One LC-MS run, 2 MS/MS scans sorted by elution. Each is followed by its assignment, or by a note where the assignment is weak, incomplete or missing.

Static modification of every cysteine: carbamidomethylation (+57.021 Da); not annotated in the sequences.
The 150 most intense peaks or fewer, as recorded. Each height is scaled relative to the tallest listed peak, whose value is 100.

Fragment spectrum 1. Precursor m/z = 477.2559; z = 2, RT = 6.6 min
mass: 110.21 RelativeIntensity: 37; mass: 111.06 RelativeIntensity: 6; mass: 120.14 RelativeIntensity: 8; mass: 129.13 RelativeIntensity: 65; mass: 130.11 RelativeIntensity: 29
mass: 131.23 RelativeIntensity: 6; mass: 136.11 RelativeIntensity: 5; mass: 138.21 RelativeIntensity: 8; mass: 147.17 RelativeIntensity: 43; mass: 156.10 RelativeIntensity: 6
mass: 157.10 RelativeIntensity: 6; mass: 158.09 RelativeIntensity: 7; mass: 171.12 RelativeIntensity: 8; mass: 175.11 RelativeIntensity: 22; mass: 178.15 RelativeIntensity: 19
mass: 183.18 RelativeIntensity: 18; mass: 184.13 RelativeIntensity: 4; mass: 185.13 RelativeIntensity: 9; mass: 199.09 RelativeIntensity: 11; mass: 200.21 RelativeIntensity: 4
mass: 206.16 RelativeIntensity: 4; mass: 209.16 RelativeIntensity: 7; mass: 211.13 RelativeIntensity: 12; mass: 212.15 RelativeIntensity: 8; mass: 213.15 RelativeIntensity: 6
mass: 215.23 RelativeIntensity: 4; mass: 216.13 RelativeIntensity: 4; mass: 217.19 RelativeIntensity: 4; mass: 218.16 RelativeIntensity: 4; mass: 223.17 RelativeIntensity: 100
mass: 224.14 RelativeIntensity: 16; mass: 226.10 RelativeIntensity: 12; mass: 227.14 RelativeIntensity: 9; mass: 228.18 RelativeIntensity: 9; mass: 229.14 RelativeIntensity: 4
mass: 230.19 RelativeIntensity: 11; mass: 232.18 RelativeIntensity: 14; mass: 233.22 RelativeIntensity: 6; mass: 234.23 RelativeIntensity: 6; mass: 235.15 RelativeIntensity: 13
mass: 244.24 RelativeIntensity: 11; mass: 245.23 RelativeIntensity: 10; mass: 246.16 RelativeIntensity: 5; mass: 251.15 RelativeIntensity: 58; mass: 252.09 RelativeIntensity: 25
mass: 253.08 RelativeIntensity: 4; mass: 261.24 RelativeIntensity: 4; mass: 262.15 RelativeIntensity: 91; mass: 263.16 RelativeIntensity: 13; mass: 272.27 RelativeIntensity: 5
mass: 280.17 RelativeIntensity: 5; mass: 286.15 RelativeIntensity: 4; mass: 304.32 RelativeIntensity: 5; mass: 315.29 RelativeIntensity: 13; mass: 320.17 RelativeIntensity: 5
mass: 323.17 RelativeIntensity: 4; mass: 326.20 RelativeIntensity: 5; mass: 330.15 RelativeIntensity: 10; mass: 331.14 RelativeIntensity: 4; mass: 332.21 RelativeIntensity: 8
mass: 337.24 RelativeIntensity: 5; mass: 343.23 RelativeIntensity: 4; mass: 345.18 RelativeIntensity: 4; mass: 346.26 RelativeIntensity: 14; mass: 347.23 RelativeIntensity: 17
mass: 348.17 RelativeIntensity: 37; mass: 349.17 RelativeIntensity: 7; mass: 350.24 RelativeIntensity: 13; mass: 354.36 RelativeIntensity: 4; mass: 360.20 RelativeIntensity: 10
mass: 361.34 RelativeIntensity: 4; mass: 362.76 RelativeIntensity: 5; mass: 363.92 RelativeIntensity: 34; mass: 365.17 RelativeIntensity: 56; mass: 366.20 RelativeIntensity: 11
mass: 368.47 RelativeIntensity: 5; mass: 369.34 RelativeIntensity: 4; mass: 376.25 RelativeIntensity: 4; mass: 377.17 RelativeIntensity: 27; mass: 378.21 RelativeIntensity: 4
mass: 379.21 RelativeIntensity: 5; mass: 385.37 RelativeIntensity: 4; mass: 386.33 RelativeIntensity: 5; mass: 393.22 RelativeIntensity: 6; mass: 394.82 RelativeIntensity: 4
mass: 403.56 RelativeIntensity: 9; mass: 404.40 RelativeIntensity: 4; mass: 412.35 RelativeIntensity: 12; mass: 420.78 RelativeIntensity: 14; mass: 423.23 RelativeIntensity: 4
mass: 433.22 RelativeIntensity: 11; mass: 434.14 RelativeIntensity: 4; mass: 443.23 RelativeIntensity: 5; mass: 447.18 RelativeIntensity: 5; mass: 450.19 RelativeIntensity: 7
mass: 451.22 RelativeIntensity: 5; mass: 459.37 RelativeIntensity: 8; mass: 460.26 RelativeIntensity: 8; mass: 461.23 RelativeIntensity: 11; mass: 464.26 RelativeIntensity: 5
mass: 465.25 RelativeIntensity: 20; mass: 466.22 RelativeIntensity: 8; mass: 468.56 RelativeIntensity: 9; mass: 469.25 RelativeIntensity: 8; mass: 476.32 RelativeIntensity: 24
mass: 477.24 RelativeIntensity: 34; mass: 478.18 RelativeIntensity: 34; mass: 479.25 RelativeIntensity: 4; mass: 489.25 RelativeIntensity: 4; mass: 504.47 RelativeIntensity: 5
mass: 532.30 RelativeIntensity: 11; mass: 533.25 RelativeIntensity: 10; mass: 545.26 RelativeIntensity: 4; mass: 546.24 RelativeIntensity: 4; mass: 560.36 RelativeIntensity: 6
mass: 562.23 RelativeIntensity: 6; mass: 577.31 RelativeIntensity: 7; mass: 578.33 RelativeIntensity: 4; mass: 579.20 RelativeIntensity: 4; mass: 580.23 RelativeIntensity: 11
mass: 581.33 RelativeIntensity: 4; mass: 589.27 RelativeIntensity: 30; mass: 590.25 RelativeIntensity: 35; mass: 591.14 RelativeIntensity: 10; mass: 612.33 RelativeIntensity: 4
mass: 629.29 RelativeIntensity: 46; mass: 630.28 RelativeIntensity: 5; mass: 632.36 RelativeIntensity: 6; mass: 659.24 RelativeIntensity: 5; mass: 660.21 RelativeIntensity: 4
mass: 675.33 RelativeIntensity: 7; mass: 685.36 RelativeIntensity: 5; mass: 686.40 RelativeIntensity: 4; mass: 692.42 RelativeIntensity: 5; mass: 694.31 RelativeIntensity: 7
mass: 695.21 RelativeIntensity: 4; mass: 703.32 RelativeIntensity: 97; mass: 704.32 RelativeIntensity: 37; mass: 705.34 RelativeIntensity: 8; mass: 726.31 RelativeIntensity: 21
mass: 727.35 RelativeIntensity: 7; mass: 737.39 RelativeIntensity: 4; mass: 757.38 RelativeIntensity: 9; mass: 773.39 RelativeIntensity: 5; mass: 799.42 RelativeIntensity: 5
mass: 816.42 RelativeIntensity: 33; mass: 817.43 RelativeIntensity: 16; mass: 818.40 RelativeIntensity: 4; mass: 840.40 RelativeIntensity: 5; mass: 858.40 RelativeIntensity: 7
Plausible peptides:
  LNHLVDDK (confidence 0.80)
  something unlisted (confidence 0.20)
Measured neutral mass: 952.497 Da
Annotation: y1 +K at 147.17, y2 +D at 262.15, y3 +D at 377.17, y5 +LV at 589.27, y6 +H at 726.31, y6 2+ at 363.92, y7 +N at 840.40, y7 2+ at 420.78, b2 +LN at 228.18, b3 +H at 365.17, b5 +LV at 577.31, b6 +D at 692.42, y1-H2O at 129.13, b2-NH3 at 211.13, b3-H2O at 347.23, b3-NH3 at 348.17, b4-NH3 at 461.23, b5-NH3 at 560.36, b6-NH3 at 675.33, a3 at 337.24, prec-H2O 2+ at 468.56, imm H at 110.21, b3 isotope at 366.20, y3 isotope at 378.21, y6 isotope at 727.35

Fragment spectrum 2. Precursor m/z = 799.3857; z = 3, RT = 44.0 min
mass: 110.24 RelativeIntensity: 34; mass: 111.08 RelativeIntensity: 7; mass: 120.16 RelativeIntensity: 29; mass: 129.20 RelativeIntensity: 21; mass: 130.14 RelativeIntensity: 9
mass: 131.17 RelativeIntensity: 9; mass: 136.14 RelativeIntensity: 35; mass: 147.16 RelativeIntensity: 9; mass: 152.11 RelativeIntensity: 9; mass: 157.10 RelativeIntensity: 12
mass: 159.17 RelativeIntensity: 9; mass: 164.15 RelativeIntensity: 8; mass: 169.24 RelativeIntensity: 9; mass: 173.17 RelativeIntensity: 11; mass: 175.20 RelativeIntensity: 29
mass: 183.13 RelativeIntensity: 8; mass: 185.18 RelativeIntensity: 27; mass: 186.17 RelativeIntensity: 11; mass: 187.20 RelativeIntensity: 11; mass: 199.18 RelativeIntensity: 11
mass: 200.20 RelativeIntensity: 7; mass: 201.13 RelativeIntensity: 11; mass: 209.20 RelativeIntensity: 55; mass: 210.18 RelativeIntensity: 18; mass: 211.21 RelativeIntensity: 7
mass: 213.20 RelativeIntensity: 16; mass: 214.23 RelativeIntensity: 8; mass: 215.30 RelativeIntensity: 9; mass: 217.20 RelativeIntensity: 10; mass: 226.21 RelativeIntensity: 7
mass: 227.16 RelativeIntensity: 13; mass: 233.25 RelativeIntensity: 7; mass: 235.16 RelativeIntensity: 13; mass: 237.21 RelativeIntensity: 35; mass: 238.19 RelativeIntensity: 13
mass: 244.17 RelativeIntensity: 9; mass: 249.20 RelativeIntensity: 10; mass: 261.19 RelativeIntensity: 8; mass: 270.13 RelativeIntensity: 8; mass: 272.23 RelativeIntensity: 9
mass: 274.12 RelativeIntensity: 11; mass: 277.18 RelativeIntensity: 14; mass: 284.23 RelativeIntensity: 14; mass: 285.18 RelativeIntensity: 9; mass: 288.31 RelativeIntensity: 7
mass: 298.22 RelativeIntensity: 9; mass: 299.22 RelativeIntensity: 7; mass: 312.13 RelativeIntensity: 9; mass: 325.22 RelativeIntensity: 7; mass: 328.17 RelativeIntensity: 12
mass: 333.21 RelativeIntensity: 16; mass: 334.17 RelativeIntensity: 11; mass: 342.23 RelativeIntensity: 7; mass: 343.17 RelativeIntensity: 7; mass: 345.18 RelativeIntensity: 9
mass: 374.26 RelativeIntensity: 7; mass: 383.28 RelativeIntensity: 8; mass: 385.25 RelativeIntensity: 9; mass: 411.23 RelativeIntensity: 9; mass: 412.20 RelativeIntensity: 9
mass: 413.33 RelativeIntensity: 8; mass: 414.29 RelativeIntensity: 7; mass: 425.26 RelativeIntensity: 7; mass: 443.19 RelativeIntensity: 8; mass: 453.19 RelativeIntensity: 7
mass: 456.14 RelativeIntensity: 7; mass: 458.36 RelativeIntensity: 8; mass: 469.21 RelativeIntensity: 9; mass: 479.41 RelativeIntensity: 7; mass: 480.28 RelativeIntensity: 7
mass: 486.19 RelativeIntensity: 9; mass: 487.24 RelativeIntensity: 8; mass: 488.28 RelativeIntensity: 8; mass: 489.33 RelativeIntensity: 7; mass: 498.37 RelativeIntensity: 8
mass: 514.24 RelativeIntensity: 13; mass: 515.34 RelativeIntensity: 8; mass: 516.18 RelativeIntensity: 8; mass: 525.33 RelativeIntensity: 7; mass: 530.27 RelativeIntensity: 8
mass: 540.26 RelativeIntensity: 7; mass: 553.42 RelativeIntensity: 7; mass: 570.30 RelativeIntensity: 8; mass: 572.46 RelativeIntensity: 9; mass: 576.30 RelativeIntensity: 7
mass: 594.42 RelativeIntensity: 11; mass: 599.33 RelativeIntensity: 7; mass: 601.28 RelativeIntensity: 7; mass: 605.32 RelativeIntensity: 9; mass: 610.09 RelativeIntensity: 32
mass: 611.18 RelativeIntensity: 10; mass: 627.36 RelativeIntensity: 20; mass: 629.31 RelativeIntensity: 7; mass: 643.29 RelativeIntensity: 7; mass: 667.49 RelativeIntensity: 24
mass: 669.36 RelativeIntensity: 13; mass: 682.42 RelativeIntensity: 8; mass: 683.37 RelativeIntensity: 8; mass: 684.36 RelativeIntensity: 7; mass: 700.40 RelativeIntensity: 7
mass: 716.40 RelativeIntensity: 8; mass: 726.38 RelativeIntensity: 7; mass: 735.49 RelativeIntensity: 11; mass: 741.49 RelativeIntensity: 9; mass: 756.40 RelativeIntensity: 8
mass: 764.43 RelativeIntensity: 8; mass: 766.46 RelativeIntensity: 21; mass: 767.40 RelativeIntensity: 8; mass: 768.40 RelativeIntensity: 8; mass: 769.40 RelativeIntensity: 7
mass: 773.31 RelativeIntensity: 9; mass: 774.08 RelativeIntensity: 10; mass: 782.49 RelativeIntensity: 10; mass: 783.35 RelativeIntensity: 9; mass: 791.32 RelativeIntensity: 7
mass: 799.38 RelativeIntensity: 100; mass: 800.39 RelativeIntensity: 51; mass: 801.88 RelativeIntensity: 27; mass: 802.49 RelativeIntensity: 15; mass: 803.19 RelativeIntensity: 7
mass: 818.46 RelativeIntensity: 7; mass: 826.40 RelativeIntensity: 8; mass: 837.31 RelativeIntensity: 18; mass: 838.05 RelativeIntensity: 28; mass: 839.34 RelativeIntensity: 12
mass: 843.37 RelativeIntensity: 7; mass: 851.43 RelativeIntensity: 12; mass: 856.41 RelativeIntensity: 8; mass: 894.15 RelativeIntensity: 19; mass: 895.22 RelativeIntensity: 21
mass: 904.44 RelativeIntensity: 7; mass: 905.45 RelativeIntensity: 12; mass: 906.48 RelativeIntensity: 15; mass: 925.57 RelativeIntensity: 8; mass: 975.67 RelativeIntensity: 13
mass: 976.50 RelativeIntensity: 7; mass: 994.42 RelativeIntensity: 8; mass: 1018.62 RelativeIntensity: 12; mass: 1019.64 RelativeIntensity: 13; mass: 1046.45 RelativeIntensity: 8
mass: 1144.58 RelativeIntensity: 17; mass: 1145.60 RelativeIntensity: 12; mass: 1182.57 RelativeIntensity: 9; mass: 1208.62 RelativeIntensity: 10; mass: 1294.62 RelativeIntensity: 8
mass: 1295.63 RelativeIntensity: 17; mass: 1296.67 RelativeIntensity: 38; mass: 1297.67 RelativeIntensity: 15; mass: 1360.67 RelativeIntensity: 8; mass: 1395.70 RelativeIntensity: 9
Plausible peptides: no peptide assigned
Measured neutral mass: 2395.135 Da

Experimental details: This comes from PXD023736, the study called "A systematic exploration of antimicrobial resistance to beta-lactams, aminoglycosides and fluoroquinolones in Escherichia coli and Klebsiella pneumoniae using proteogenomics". Organism of origin: Escherichia coli. Clinical Escherichia coli and Klebsiella pneumoniae isolates were profiled by whole genome sequencing, broth microdilution susceptibility testing and shotgun proteomics to see which antimicrobial resistance proteins can be detected by LC-MS/MS and explain resistance to beta-lactams, aminoglycosides and fluoroquinolones. Protein abundances, including porins, were compared between resistant and susceptible isolates. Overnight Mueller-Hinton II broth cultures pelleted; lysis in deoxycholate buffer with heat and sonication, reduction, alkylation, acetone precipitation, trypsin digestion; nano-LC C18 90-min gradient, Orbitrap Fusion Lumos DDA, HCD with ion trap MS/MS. Sample details: material: cell pellet; medium: Mueller-Hinton II broth; time: overnight culture. enzyme=trypsin. For these measurements the instrument was Orbitrap Fusion Lumos and fragmentation was done by HCD. The fragment scans are low resolution (about ±0.5 m/z).